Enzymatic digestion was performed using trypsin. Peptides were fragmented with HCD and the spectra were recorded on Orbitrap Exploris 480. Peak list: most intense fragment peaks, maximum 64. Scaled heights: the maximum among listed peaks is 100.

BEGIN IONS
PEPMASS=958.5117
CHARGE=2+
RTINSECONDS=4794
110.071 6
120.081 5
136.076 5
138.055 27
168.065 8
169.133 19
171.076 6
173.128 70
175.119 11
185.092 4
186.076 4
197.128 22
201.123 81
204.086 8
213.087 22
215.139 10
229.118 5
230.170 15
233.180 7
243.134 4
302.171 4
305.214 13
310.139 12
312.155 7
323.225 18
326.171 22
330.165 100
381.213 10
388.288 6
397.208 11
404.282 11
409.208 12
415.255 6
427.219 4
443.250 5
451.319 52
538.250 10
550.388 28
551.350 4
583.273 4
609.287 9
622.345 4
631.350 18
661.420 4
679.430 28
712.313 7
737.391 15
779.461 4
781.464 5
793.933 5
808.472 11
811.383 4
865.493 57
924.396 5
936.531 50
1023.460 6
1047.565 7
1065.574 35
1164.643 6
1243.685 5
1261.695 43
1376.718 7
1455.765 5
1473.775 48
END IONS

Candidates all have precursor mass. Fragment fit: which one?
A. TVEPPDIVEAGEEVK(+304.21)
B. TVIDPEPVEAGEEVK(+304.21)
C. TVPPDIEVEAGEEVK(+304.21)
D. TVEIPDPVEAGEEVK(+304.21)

Answer D: TVEIPDPVEAGEEVK(+304.21). Matched b and y ions per candidate: 12 for A, 11 for B, 9 for C and 17 for D.

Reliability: 0.99
Fragment matches: 169.133 (internal PV-CO) | 173.128 (a2) | 185.092 (internal PD-CO) | 197.128 (internal PV) | 201.123 (b2) | 213.087 (internal PD) | 215.139 (internal EI-CO) | 229.118 (internal VE) | 243.134 (internal EI) | 302.171 (a3) | 305.214 (whole tag) | 310.139 (internal PDP) | 312.155 (b3-H2O) | 326.171 (internal IPD) | 330.165 (b3) | 397.208 (internal PVEA) | 409.208 (internal PDPV) | 415.255 (a4) | 443.250 (b4) | 451.319 (y1) | 538.250 (internal PDPVE) | 550.388 (y2) | 583.273 (internal PVEAGE) | 609.287 (internal PDPVEA) | 622.345 (y9-H2O++) | 631.350 (y9++) | 661.420 (y3-H2O) | 679.430 (y3) | 737.391 (y11++) | 793.933 (y12++) | 808.472 (y4) | 865.493 (y5) | 936.531 (y6) | 1047.565 (y7-H2O) | 1065.574 (y7) | 1164.643 (y8) | 1243.685 (y9-H2O) | 1261.695 (y9) | 1376.718 (y10) | 1455.765 (y11-H2O) | 1473.775 (y11)